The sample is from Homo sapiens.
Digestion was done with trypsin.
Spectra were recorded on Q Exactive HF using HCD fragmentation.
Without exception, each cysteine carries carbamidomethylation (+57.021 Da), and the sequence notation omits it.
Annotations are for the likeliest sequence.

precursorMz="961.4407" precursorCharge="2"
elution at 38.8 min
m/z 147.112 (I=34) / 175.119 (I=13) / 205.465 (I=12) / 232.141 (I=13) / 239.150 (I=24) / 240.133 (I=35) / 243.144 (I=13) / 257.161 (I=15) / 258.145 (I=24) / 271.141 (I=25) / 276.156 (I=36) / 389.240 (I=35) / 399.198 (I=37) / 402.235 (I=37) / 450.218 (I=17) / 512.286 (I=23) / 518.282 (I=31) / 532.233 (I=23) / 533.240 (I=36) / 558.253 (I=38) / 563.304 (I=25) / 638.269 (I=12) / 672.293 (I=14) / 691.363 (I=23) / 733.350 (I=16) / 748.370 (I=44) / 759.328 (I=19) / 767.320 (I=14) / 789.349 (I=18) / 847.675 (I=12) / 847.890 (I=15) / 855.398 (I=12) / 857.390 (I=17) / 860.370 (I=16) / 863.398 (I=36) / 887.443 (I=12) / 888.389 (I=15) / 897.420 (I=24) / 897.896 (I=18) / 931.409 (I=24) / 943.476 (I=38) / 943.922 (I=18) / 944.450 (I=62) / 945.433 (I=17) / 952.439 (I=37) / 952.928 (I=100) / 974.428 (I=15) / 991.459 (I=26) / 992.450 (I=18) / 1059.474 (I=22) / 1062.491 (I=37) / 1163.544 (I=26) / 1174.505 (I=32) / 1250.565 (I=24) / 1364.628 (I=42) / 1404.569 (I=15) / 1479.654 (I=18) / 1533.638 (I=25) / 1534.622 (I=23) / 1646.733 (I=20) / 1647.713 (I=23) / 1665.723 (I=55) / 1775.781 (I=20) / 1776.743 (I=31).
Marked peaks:
m/z 147.112: y1+
m/z 276.156: y2+
m/z 389.240: y3+
m/z 518.282: y4+
m/z 748.370: y6+
m/z 863.398: y7+
m/z 991.459: y8+
m/z 1062.491: y9+
m/z 1163.544: y10+
m/z 1250.565: y11+
m/z 1364.628: y12+
m/z 1479.654: y13+
m/z 1665.723: y15+
m/z 257.161: b2+
m/z 558.253: b5+
m/z 672.293: b6+
m/z 759.328: b7+
m/z 860.370: b8+
m/z 931.409: b9+
m/z 1059.474: b10+
m/z 1174.505: b11+
m/z 638.269: b12++
m/z 1404.569: b13+
m/z 1533.638: b14+
m/z 767.320: b14++
m/z 1646.733: b15+
m/z 1775.781: b16+
m/z 888.389: b16++
m/z 258.145: y2-H2O+
m/z 974.428: y8-NH3+
m/z 1647.713: y15-H2O+
m/z 1776.743: y16-NH3+
m/z 239.150: b2-H2O+
m/z 240.133: b2-NH3+
m/z 952.439: precursor-H2O++
m/z 952.928: precursor-NH3++
Best candidate: KQGEDNSTAQDTEELEK [99%]
Molecular formula: C76H124N22O36 | Monoisotopic mass: 1920.8549 Da | Precursor mass error: +6.2 ppm | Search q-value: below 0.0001 | Protein's organism: Homo sapiens | Measured neutral mass: 1920.867 Da | Order not shown by the fragments: K1-Q2, G3-E4